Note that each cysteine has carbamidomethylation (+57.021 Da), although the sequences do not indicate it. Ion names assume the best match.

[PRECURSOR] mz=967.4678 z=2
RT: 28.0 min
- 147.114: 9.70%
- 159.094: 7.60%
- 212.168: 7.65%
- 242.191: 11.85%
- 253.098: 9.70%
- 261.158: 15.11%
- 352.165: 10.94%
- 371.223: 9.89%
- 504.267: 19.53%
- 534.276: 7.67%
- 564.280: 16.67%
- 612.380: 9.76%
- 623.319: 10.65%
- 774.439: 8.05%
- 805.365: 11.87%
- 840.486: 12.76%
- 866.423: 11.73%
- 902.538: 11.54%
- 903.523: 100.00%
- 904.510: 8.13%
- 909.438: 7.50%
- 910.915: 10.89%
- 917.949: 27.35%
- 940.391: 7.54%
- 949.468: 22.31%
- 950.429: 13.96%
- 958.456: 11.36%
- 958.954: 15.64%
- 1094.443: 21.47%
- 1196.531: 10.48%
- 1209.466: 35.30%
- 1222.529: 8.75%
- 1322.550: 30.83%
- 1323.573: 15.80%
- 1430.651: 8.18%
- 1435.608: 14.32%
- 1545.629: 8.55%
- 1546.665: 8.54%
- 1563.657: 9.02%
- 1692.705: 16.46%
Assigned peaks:
  147.11 y1
  159.09 Imm-W
  242.19 b2
  261.16 y2
  371.22 b3
  504.27 y4
  612.38 b5
  805.37 y7
  840.49 b7
  910.92 y15^2
  958.46 prec-H2O^2
  958.95 prec-NH3^2
  1094.44 y9
  1209.47 y10
  1322.55 y11
  1430.65 b12
  1435.61 y12
  1546.67 y13-NH3
  1563.66 y13
  1692.71 y14
Match: LKEQLLDCEGEDGWNK
Confidence in the match: firm, 99%
Not ruled out: none
Formula: C82H128N22O30S; Share of listed intensity explained: 47%; Backbone bonds with an ion: 11 of 15; Order not shown by the fragments: C8-E9, G10-D12, G13-W14

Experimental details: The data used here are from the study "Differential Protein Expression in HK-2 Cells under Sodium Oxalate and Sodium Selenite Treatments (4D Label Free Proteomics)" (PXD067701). Sample species: Homo sapiens. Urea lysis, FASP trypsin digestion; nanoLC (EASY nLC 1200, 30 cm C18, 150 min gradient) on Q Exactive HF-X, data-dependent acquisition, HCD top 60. Experimental condition: strain: HK-2; material: cells; treatment: sodium oxalate. Enzyme used for proteolysis: trypsin. Peptides were fragmented with HCD.